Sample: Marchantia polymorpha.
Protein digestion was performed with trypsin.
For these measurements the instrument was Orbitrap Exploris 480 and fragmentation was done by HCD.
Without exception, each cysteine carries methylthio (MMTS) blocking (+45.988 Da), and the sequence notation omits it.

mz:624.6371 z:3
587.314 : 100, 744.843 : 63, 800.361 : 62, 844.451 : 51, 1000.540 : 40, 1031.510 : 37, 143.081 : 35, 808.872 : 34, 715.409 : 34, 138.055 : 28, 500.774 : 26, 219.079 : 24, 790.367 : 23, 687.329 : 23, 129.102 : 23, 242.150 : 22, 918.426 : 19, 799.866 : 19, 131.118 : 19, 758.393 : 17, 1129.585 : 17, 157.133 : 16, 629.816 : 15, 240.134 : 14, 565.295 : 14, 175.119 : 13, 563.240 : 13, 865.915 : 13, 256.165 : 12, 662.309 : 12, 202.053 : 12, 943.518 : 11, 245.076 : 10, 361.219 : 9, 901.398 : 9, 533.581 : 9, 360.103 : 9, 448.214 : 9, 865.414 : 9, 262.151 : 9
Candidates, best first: {"AALQDDEEGVEKPEVSR": "confident"}
Chemical formula: C77H126N22O32
Monoisotopic mass: 1870.8908 Da
Share of listed intensity explained: 70%
Source protein: Uncharacterized protein (AXG93_2381s1380, A0A176VQ56)
Species: Marchantia polymorpha
Precursor neutral mass: 1870.889 Da
Residues whose order the peaks leave open: P13-E14
Peaks accounted for:
587.314 : 100 [y(5)+], 744.843 : 63 [y(13)++], 800.361 : 62 [y(14)-NH3++], 844.451 : 51 [y(7)+], 1000.540 : 40 [y(9)+], 1031.510 : 37 [unassigned], 143.081 : 35 [b(2)+], 808.872 : 34 [y(14)++], 715.409 : 34 [y(6)+], 138.055 : 28 [unassigned], 500.774 : 26 [y(9)++], 219.079 : 24 [unassigned], 790.367 : 23 [unassigned], 687.329 : 23 [y(12)++], 129.102 : 23 [unassigned], 242.150 : 22 [LQ internal], 918.426 : 19 [unassigned], 799.866 : 19 [y(14)-H2O++], 131.118 : 19 [unassigned], 758.393 : 17 [unassigned], 1129.585 : 17 [y(10)+], 157.133 : 16 [unassigned], 629.816 : 15 [y(11)++], 240.134 : 14 [unassigned], 565.295 : 14 [y(10)++], 175.119 : 13 [y(1)+], 563.240 : 13 [unassigned], 865.915 : 13 [y(15)++ iso1], 256.165 : 12 [b(3)+], 662.309 : 12 [unassigned], 202.053 : 12 [unassigned], 943.518 : 11 [y(8)+], 245.076 : 10 [DE internal], 361.219 : 9 [y(3)+], 901.398 : 9 [unassigned], 533.581 : 9 [unassigned], 360.103 : 9 [DDE internal], 448.214 : 9 [unassigned], 865.414 : 9 [y(15)++], 262.151 : 9 [y(2)+]